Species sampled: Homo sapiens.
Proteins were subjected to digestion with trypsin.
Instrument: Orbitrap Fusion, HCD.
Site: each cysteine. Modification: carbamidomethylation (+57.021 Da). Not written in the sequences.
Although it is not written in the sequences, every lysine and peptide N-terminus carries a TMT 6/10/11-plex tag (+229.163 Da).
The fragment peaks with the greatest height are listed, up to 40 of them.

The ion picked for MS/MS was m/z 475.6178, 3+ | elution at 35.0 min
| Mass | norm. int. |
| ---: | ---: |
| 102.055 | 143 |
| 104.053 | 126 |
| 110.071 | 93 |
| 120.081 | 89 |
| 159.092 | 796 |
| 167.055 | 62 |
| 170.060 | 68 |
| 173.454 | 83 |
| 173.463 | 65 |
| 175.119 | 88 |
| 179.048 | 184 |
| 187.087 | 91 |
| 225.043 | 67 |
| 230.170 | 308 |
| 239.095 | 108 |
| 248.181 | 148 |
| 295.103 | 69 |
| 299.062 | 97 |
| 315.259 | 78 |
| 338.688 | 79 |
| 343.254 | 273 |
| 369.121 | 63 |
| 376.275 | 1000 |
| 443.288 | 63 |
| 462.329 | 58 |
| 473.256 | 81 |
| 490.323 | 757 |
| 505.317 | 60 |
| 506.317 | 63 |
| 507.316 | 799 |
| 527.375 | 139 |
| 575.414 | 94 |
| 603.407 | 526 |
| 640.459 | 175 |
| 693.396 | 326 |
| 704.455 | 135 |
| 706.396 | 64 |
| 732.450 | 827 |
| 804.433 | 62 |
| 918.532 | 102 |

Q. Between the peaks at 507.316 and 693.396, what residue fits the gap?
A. The gap amounts to 186.080; the matching residue is tryptophan (W) at residue mass 186.079.

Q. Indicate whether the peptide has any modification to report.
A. Modifications to report: none.

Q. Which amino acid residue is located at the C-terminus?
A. The residue is lysine (K).

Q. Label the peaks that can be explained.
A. y1+ +K at 376.275, y2+ +M at 507.316, y3+ +W at 693.396, b1+ +I at 343.254, b2+ +F at 490.323, b3+ +I at 603.407, b4+ +E at 732.450, b5+ +W at 918.532, y3-NH3++ at 338.688, y4-H2O+ at 804.433, a1+ at 315.259, a2+ at 462.329, a3+ at 575.414, a4+ at 704.455, immonium E at 102.055, immonium M at 104.053, immonium F at 120.081, immonium W at 159.092, intact tag at 230.170

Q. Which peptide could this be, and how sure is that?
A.
  IFIEWMK [99%]

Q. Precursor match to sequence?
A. A theoretical m/z of 475.6174 puts the error at +0.9 ppm.

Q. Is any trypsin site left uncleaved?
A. None were missed.

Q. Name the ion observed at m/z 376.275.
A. The peak at m/z 376.275 is the ion y1+, which here means the last residue (K), charge 1+.